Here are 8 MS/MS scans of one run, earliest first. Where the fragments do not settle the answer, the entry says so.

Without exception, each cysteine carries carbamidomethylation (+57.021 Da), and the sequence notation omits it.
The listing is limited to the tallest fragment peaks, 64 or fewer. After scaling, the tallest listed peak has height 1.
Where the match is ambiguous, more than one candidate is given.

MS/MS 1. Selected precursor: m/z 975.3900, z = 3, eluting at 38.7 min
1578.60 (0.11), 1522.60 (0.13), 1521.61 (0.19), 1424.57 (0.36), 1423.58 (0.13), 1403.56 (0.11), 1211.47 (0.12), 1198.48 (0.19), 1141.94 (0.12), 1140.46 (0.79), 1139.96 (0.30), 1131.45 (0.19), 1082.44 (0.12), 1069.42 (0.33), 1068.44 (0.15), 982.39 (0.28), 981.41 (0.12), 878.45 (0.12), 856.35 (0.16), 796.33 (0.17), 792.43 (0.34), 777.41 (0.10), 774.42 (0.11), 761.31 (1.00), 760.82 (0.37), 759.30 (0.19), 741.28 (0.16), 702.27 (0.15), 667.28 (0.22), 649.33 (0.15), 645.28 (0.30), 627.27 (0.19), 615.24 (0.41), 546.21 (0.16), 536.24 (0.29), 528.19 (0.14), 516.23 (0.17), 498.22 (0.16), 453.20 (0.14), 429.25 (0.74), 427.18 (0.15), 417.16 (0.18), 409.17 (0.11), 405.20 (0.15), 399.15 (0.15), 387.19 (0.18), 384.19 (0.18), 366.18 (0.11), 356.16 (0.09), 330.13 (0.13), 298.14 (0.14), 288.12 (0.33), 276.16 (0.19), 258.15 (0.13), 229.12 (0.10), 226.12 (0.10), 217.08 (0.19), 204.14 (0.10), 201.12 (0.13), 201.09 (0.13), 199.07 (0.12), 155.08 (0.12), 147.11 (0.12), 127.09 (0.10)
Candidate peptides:
1. EVSEAEPGGGSSGDSGPPEESGQ(deam)EMMEEK (0.99)
Calculated mass: 2923.1495 Da | Precursor error: -0.5 ppm | From protein: Eukaryotic peptide chain release factor GTP-binding subunit ERF3B (GSPT2, Q8IYD1) | Organism: Homo sapiens | Neutral mass: 2923.148 Da | Residues whose order the peaks leave open: E1-V2, S3-A5, P7-G16, P18-E19, G22-Q23
Peak labels:
- 761.31: y(13)(2+)
- 1140.46: y(23)(2+)
- 1424.57: y(12)
- 288.12: int. SEA
- 1069.42: y(9)
- 645.28: b(6)
- 536.24: y(4)
- 982.39: y(8)
- 667.28: y(5)
- 217.08: int. SE
- 627.27: b(6)-18
- 1198.48: y(10)
- 1131.45: y(23)-18(2+)
- 276.16: y(2)
- 1521.61: y(13)
- 417.16: int. SEAE
- 387.19: y(3)-18
- 516.23: b(5)
- 796.33: y(6)
- 498.22: b(5)-18
- 427.18: b(4)-18
- 405.20: y(3)
- 298.14: b(3)-18
- 453.20: int. PPEE
- 201.09: int. EA
- 201.12: a(2)
- 330.13: int. EAE
- 258.15: y(2)-18
- 199.07: int. SE-18
- 155.08: int. PG
- 147.11: y(1)
- 1403.56: b(16)
- 229.12: b(2)
- 127.09: int. PG-28
- 356.16: int. PGGGS

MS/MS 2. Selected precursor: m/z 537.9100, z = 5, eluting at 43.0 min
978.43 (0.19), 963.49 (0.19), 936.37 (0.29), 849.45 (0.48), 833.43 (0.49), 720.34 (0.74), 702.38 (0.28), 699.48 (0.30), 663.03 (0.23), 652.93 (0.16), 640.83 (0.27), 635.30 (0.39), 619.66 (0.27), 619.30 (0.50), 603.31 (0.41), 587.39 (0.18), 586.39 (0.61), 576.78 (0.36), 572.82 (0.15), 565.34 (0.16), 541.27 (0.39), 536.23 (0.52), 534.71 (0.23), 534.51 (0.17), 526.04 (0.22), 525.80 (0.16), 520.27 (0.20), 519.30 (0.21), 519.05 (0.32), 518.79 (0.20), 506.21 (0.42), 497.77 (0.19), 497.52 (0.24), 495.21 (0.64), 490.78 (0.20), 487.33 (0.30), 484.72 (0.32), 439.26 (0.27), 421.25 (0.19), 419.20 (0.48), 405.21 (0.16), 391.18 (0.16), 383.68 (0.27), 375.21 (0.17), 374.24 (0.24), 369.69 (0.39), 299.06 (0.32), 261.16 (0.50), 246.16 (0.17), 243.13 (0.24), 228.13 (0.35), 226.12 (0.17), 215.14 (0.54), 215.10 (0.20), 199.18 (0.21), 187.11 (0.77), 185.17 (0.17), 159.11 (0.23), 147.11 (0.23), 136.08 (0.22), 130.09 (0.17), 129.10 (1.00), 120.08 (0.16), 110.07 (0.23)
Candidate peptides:
1. GGQTREHAMLAKTAGVKHLIVLINK (0.90)
Calculated mass: 2684.5272 Da | Precursor error: -5.1 ppm | Neutral mass: 2684.514 Da | Residues whose order the peaks leave open: G1-H7, A14-L19
Peak labels:
- 129.10: y(1)-18
- 586.39: y(5)
- 261.16: y(2)
- 419.20: b(8)(2+)
- 541.27: b(10)(2+)
- 576.78: b(11)(2+)
- 228.13: int. AGV
- 484.72: b(9)(2+)
- 699.48: y(6)
- 487.33: y(4)
- 640.83: b(12)(2+)
- 383.68: b(7)(2+)
- 374.24: y(3)
- 147.11: y(1)
- 534.71: prec-17(5+) iso1
- 110.07: imm. H
- 663.03: b(19)(3+)
- 534.51: prec-17(5+)
- 130.09: y(1)-17
- 652.93: y(12)(2+)

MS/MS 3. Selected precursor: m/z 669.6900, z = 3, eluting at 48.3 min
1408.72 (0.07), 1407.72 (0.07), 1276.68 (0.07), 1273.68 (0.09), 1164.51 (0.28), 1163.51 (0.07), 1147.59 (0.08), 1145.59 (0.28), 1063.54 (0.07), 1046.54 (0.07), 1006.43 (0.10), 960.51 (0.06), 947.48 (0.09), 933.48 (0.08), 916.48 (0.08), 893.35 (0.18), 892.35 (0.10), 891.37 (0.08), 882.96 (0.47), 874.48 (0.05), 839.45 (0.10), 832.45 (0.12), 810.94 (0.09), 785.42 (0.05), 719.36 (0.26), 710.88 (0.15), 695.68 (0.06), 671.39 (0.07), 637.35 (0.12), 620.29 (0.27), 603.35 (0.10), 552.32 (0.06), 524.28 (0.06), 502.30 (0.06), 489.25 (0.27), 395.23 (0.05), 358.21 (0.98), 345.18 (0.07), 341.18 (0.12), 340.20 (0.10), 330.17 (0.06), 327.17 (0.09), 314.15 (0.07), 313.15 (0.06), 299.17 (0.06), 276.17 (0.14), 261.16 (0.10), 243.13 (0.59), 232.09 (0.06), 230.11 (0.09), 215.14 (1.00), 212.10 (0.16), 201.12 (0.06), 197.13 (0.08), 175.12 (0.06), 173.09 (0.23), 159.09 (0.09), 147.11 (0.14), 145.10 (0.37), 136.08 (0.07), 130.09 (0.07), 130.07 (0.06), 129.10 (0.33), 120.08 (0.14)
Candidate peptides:
1. LESGSIFKGQQLVMMPNK (0.99)
Calculated mass: 2006.0329 Da | Precursor error: +7.6 ppm | From protein: Eukaryotic peptide chain release factor GTP-binding subunit ERF3B (GSPT2, Q8IYD1) | Organism: Homo sapiens | Neutral mass: 2006.048 Da | Residues whose order the peaks leave open: S5-I6, G9-Q10
Peak labels:
- 215.14: a(2)
- 358.21: y(3)
- 243.13: b(2)
- 882.96: y(16)(2+)
- 129.10: y(1)-18
- 1145.59: y(10)
- 489.25: y(4)
- 620.29: y(5)
- 719.36: y(6)
- 212.10: int. PN
- 710.88: y(12)(2+)
- 120.08: imm. F
- 147.11: y(1)
- 276.17: int. FK
- 637.35: y(11)(2+)
- 341.18: y(3)-17
- 832.45: y(7)
- 340.20: y(3)-18
- 839.45: y(15)(2+)
- 261.16: y(2)
- 1273.68: y(11)
- 947.48: y(17)(2+)
- 810.94: y(14)(2+)
- 345.18: int. SGSI
- 130.09: y(1)-17
- 314.15: int. GQQ
- 232.09: int. SGS
- 330.17: b(3)
- 201.12: int. SI
- 960.51: y(8)
- 524.28: b(10)(2+)

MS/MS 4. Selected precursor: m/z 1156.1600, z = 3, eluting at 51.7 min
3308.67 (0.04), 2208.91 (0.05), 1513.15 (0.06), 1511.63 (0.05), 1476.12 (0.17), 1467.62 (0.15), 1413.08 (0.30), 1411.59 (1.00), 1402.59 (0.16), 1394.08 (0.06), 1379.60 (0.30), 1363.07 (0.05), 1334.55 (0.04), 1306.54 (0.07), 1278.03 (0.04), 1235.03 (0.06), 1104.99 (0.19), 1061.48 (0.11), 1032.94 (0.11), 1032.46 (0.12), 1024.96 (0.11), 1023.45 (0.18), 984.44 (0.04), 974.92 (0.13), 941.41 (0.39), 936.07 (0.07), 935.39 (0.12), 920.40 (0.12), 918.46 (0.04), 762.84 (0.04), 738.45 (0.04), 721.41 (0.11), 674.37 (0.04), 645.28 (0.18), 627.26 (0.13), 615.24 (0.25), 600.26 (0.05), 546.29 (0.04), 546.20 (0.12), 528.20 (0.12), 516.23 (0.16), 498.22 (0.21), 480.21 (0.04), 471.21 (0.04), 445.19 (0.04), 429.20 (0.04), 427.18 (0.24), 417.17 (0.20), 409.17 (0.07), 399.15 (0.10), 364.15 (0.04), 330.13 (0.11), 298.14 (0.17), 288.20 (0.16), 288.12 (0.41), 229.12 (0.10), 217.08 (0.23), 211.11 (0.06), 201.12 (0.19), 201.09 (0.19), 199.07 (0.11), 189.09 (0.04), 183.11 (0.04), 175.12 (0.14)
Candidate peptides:
1. EVSEAEPGGGSSGDSGPPEESGQEMM(ox)EEKEEIR (0.45)
2. EVSEAEPGGGSSGDSGPPEESGQEM(ox)MEEKEEIR (0.45)
From protein: Eukaryotic peptide chain release factor GTP-binding subunit ERF3B (GSPT2, Q8IYD1) | Organism: Homo sapiens | Neutral mass: 3465.458 Da
Peak labels, taking the likeliest candidate:
- 1411.59: y(27)(2+)
- 288.12: int. SEA
- 1379.60: y(27)-64(2+)
- 427.18: b(4)-18
- 217.08: int. SE
- 498.22: b(5)-18
- 201.12: a(2)
- 201.09: int. EA
- 1023.45: y(17)-18(2+)
- 645.28: b(6)
- 1476.12: y(28)(2+)
- 298.14: b(3)-18
- 1402.59: y(27)-18(2+)
- 516.23: b(5)
- 288.20: y(2)
- 1467.62: y(11)
- 175.12: y(1)
- 627.26: b(6)-18
- 974.92: y(16)-18(2+)
- 1032.46: y(17)(2+)
- 935.39: y(15)(2+)
- 330.13: int. EAE
- 199.07: int. SE-18
- 1061.48: y(8)-18
- 229.12: b(2)
- 211.11: b(2)-18
- 1511.63: y(29)(2+)
- 1363.07: y(26)(2+)
- 1334.55: y(25)(2+)
- 445.19: b(4)
- 674.37: y(5)
- 189.09: int. SE-28
- 546.29: y(4)
- 762.84: y(12)(2+)

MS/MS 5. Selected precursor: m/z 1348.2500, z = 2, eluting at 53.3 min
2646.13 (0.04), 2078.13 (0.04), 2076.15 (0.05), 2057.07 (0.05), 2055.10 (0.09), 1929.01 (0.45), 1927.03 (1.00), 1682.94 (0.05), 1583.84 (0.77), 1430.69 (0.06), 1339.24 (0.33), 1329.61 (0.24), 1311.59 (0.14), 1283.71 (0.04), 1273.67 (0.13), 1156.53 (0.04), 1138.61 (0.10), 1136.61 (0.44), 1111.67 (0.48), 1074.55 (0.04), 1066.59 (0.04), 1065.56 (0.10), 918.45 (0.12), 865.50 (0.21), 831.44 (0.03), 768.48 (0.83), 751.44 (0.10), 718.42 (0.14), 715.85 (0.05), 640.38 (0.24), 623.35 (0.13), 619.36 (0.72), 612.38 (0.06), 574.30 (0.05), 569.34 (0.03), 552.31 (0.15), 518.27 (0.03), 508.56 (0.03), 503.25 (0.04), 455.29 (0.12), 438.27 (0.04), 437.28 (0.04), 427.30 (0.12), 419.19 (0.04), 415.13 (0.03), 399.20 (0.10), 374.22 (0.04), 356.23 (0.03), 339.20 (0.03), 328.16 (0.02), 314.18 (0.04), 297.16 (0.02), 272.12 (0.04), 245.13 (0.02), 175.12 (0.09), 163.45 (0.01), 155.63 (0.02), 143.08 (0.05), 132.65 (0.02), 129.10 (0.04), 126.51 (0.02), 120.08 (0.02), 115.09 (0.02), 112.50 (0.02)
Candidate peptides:
1. KLNVNAKPFVPNVHAAEFVPSFLR with an M+1 precursor (0.90)
Calculated mass: 2693.4806 Da | From protein: Eukaryotic peptide chain release factor GTP-binding subunit ERF3B (GSPT2, Q8IYD1) | Organism: Homo sapiens | Neutral mass: 2694.485 Da (M+1 peak) | Residues whose order the peaks leave open: L2-N3, P8-V10, P11-V13, A16-E17, P20-L23
Peak labels:
- 1927.03: y(17)
- 768.48: b(7)
- 1583.84: y(14)
- 619.36: y(5)
- 1111.67: b(10)
- 1136.61: y(10)
- 1339.24: prec-17(2+)
- 640.38: b(6)
- 865.50: y(7)
- 552.31: b(5)-17
- 718.42: y(6)
- 623.35: b(6)-17
- 1273.67: y(11)
- 427.30: a(4)
- 455.29: b(4)
- 399.20: int. NVNA
- 751.44: b(7)-17
- 1065.56: y(9)
- 2055.10: y(18)
- 175.12: y(1)
- 612.38: a(6)
- 1682.94: b(16)-18
- 143.08: int. AA
- 2076.15: b(19)
- 1283.71: y(23)(2+)
- 272.12: int. AAE
- 438.27: b(4)-17
- 437.28: b(4)-18
- 314.18: int. NAK
- 569.34: b(5)
- 339.20: b(3)-17
- 356.23: b(3)
- 328.16: int. NVN
- 245.13: int. PF
- 120.08: imm. F
- 115.09: int. AA-28

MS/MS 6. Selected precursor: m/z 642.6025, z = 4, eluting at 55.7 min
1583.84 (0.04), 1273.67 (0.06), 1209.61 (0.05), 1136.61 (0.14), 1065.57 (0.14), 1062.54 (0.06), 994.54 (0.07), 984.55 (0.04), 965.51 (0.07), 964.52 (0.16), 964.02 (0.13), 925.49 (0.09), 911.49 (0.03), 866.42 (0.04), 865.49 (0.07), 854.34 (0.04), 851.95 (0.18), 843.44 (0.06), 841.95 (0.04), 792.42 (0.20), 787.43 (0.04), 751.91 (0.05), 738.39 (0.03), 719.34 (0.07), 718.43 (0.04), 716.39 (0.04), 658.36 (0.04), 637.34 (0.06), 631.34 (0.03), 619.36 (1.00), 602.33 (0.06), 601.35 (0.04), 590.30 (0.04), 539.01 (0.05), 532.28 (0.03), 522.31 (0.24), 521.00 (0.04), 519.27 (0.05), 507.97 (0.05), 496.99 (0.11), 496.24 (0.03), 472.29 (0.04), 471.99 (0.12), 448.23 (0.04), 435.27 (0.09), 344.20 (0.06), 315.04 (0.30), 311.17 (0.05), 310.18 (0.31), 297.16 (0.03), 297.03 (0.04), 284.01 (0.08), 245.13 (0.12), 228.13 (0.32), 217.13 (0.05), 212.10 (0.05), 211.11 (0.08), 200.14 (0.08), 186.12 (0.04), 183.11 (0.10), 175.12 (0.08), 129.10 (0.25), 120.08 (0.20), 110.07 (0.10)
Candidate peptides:
1. LNVN(deam)AKPFVPNVHAAEFVPSFLR (0.98)
Calculated mass: 2566.3696 Da | Precursor error: +4.4 ppm | From protein: Eukaryotic peptide chain release factor GTP-binding subunit ERF3B (GSPT2, Q8IYD1) | Organism: Homo sapiens | Neutral mass: 2566.381 Da | Residues whose order the peaks leave open: L1-N2, V3-K6, P7-F8, P10-V12, F21-L22
Peak labels:
- 619.36: y(5)
- 228.13: b(2)
- 310.18: y(5)(2+)
- 522.31: y(4)
- 120.08: imm. F
- 792.42: y(14)(2+)
- 851.95: b(16)(2+)
- 964.52: y(17)(2+) iso1
- 1065.57: y(9)
- 1136.61: y(10)
- 964.02: y(17)(2+)
- 245.13: int. PF
- 110.07: imm. H
- 435.27: y(3)
- 925.49: b(17)(2+)
- 211.11: b(2)-17
- 175.12: y(1)
- 200.14: a(2)
- 865.49: y(7)
- 994.54: y(8)
- 344.20: int. PFV
- 1273.67: y(11)
- 637.34: y(11)(2+)
- 602.33: y(5)-17
- 843.44: b(16)-17(2+)
- 751.91: b(14)(2+)
- 519.27: int. PNVHA
- 212.10: int. PN
- 217.13: int. PF-28
- 311.17: int. VPN
- 718.43: y(6)
- 601.35: y(5)-18
- 787.43: b(15)(2+)
- 590.30: int. PNVHAA
- 716.39: b(13)(2+)
- 448.23: int. PNVH
- 472.29: int. KPFV
- 1583.84: y(14)
- 984.55: b(9)
- 841.95: y(15)(2+)
- 496.24: b(5)-17

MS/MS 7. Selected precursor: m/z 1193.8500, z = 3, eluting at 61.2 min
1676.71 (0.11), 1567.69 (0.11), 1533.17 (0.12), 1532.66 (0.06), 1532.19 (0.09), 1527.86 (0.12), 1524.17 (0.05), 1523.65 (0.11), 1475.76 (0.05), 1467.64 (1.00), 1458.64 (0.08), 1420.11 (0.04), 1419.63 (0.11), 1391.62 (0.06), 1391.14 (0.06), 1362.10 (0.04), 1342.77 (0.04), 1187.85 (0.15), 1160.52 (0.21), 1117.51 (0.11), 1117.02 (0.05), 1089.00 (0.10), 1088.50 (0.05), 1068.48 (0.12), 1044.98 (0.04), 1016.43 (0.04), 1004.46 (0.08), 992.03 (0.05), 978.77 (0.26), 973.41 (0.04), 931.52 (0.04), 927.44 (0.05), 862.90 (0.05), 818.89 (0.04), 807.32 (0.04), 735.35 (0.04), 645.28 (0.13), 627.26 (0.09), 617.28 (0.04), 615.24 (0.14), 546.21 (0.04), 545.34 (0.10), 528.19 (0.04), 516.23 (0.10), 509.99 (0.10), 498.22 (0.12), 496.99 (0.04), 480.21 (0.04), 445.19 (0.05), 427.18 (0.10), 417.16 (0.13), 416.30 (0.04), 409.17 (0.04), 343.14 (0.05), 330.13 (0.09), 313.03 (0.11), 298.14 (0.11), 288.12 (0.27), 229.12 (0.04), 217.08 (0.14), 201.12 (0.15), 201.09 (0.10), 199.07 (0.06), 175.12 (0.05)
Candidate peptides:
1. EVSEAEPGGGSSGDSGPPEESGQEMMEEKEEIRK with an M+1 precursor (0.90)
Calculated mass: 3577.5308 Da | From protein: Eukaryotic peptide chain release factor GTP-binding subunit ERF3B (GSPT2, Q8IYD1) | Organism: Homo sapiens | Neutral mass: 3578.528 Da (M+1 peak) | Residues whose order the peaks leave open: E1-V2, S3-E4, P7-G9, G10-D14, P17-S21, G22-E27, E28-E30, I32-K34
Peak labels:
- 1467.64: y(28)(2+)
- 288.12: int. SEA
- 1160.52: y(20)(2+)
- 201.12: a(2)
- 1187.85: prec-17(3+)
- 217.08: int. SE
- 645.28: b(6)
- 417.16: int. SEAE
- 498.22: b(5)-18
- 1523.65: y(29)-17(2+)
- 298.14: b(3)-18
- 1567.69: y(30)(2+)
- 1089.00: y(18)(2+) iso1
- 516.23: b(5)
- 201.09: int. EA
- 545.34: y(4)
- 427.18: b(4)-18
- 627.26: b(6)-18
- 330.13: int. EAE
- 1458.64: y(28)-18(2+)
- 199.07: int. SE-18
- 445.19: b(4)
- 1117.02: y(19)(2+)
- 1088.50: y(18)(2+)
- 1362.10: y(25)(2+)
- 416.30: y(3)
- 818.89: y(13)(2+)
- 931.52: y(7)
- 229.12: b(2)
- 617.28: a(6)

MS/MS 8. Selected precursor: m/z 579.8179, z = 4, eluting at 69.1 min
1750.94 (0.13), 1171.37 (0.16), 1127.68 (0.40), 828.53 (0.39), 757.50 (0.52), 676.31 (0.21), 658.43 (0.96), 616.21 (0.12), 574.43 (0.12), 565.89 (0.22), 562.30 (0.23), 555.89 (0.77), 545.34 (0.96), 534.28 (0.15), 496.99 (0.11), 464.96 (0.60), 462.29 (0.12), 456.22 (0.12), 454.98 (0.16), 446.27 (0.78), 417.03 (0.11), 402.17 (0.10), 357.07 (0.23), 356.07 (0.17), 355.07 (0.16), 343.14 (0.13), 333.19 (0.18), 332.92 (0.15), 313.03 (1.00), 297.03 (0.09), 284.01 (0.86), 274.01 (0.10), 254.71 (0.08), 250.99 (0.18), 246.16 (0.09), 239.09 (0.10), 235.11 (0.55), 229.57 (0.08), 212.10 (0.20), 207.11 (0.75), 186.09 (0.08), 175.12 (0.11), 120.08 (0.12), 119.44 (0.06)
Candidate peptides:
1. SFVPNMIGGASQADLAVLVISAR (0.99)
Calculated mass: 2315.2308 Da | Precursor error: +5.1 ppm | Neutral mass: 2315.242 Da | Residues whose order the peaks leave open: S1-F2, V3-M6, I7-Q12, A13-L15
Peak labels:
- 658.43: y(6)
- 545.34: y(5)
- 446.27: y(4)
- 207.11: a(2)
- 235.11: b(2)
- 757.50: y(7)
- 1127.68: y(11)
- 828.53: y(8)
- 676.31: b(6)
- 212.10: int. PN
- 333.19: y(3)
- 343.14: int. PNM
- 120.08: imm. F
- 175.12: y(1)
- 246.16: y(2)
- 186.09: int. GGA

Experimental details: Sample: Homo sapiens. Protease: trypsin. Note that fragmentation was by HCD.